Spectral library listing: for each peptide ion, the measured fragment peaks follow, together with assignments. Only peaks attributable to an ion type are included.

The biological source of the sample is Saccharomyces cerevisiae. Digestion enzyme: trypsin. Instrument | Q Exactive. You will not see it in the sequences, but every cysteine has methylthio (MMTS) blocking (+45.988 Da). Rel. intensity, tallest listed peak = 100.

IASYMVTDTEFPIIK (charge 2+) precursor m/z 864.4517
120.08	18	F immonium
129.10	33	y(1)-H2O+
130.09	15	y(1)-NH3+
136.08	34	Y immonium
147.11	32	y(1)+
157.13	29	a(2)+
159.08	6	internal-AS
183.15	8	internal-PI-CO
185.13	46	b(2)+
201.12	7	internal-VT
211.14	17	internal-PI
223.11	29	internal-SY-CO
251.10	33	internal-SY
254.15	33	b(3)-H2O+
260.20	22	y(2)+
272.16	34	b(3)+
295.11	8	internal-YM
304.13	17	internal-ASY-H2O
322.14	17	internal-ASY
364.13	5	internal-SYM-H2O
382.14	24	internal-SYM
417.21	6	b(4)-H2O+
453.18	9	internal-ASYM
470.33	100	y(4)+
617.40	31	y(5)+
847.49	22	y(7)+
962.51	32	y(8)+
1063.56	86	y(9)+
1162.64	67	y(10)+
1293.66	34	y(11)+
1456.73	6	y(12)+
1543.77	8	y(13)+
Match confidence: 0.99

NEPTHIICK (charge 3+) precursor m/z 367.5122
84.04	13	E-H2O immonium
84.08	49	K-NH3 immonium
86.10	100	L/I immonium
87.06	36	a(1)+
101.11	4	K immonium
102.05	19	E immonium
110.07	29	H immonium
129.10	49	y(1)-H2O+
130.09	28	y(1)-NH3+
147.11	58	y(1)+
199.18	4	internal-II-CO
216.10	12	a(2)+
226.08	5	b(2)-H2O+
227.17	4	internal-II
239.11	13	internal-TH
251.15	4	internal-HI
278.10	5	y(2)-H2O+
296.11	30	y(2)+
330.17	4	y(5)++
336.17	4	internal-PTH
352.19	5	internal-THI
380.69	16	y(6)++
409.19	6	y(3)+
429.22	12	y(7)++
449.25	7	internal-PTHI
522.27	11	y(4)+
659.33	4	y(5)+
Match confidence: 0.99

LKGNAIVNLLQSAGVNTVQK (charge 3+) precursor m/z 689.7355
147.11	25	y(1)+
157.13	39	internal-AI-CO
185.13	22	internal-AI
198.09	16	internal-QS-H2O
199.18	17	internal-LL-CO
200.14	14	internal-NL-CO
201.12	13	internal-TV
214.12	20	internal-VN
216.10	15	internal-QS
227.18	15	internal-LL
228.13	15	internal-NL
242.15	13	internal-LQ
243.11	13	internal-GNA
257.16	14	y(2)-H2O+
258.14	19	y(2)-NH3+
275.17	23	y(2)+
327.20	20	internal-IVN
374.24	14	y(3)+
475.28	16	y(4)+
484.29	19	b(5)+
589.33	42	y(5)+
597.37	23	b(6)+
696.44	21	b(7)+
745.42	100	y(7)+
793.45	13	b(8)-NH3+
810.48	73	b(8)+
816.46	48	y(8)+
903.49	90	y(9)+
923.56	78	b(9)+
1014.52	50	y(10)-NH3+
1031.54	44	y(10)+
1036.66	19	b(10)+
Match confidence: 0.99